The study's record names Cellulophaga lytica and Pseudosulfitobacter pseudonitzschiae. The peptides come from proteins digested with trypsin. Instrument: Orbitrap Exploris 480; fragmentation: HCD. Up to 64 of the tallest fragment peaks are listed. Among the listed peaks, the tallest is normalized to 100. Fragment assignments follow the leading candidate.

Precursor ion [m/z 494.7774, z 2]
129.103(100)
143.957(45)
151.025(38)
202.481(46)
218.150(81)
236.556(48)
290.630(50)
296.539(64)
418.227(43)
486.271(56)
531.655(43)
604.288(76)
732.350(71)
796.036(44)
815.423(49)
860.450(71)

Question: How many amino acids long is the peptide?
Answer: Peptide length = 9 residues.

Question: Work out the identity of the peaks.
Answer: 218.15 is y2, 418.23 is y4, 604.29 is y6, 732.35 is y7, 860.45 is y8, 129.10 is y1-H2O, 486.27 is p-NH3²⁺

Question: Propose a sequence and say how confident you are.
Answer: KKQADAEAK, 99%

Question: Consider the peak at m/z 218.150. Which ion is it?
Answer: The peak at m/z 218.150 is y2: the last 2 residues (AK), charge 1+.